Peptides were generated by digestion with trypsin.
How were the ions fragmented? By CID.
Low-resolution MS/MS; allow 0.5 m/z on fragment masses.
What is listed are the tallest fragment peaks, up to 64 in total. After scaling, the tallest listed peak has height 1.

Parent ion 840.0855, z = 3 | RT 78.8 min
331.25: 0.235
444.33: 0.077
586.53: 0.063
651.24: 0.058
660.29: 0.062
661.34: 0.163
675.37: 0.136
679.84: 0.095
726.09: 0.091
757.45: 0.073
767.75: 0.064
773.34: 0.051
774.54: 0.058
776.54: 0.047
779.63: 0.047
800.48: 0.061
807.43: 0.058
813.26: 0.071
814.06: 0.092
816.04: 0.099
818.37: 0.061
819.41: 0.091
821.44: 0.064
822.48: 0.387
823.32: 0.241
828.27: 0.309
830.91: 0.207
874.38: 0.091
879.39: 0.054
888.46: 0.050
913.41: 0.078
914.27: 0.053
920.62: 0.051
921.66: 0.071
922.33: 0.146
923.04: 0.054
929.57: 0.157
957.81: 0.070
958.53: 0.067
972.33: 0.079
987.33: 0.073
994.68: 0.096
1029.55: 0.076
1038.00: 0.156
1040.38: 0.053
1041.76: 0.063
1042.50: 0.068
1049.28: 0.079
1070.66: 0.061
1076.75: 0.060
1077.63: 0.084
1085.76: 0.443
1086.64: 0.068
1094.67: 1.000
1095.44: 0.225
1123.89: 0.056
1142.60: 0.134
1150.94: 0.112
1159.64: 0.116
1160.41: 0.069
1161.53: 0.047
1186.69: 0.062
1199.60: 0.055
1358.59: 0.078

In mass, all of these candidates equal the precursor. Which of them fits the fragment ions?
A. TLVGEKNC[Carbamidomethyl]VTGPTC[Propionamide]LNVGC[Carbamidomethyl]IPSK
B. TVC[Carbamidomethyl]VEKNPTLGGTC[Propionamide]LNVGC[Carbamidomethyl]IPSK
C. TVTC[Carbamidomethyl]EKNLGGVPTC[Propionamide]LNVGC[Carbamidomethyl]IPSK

The answer is B.

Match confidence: 90%
Interpreted peaks: y3 331.25; y4 444.33; y12++ 660.29; y6 661.34; b13++ or y13-H2O++ 679.84; b15-H2O++ 814.06; b15++ 822.48; y8 874.38; b17++ 929.57; b9 1029.55; b19++ 1038.00; b20-H2O++ 1085.76; b20++ 1094.67; b10 1142.60; y21++ 1159.64; b22++ 1186.69; b11 1199.60